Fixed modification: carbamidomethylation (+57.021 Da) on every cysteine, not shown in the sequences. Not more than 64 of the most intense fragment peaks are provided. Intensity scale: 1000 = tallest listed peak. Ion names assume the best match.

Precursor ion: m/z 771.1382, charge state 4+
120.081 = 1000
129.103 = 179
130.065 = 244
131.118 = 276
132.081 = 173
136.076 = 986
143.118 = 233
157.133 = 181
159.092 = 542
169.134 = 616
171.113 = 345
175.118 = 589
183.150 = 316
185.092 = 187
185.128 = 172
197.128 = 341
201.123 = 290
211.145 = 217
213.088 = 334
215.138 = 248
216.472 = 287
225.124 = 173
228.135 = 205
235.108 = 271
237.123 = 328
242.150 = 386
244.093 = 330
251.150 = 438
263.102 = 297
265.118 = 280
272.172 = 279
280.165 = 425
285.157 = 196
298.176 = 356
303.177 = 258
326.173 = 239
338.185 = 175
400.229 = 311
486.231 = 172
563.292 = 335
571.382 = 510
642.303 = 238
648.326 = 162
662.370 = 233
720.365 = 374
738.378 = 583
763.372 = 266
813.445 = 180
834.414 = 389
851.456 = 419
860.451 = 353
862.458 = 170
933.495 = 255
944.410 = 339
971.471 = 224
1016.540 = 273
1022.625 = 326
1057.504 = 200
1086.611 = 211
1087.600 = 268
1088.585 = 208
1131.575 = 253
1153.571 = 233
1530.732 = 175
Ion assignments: 136.076 Y immonium, 175.118 y1, 251.150 b2, 280.165 internal PVT-H2O, 298.176 internal PVT, 303.177 y2, 338.185 b3, 400.229 y3, 486.231 y8^2, 563.292 y4, 720.365 b7-H2O, 738.378 b7, 763.372 y6, 834.414 y7, 851.456 b8, 971.471 y8
Putative peptide: LHSLETGIPVTYIQDTVENHAAEYPQR - 0.90
Mods: none
Molecular formula: C136H209N37O45
Precursor error: +1.1 ppm
Intensity explained: 31%
Bonds covered: 11 of 26
Protein match: Ubiquinone biosynthesis O-methyltransferase (ubiG, B4EZ30)
Location: 96-122
Organism: Proteus mirabilis
Observed mass: 3080.524 Da

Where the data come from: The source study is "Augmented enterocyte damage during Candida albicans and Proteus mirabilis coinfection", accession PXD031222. Species listed for the study: Candida albicans and Proteus mirabilis HI4320. Sample conditions: strain: HI4320; medium: KBM cell culture medium; treatment: none (unconditioned medium); time: 5 h. The protease here was trypsin. Spectrometer: Q Exactive HF.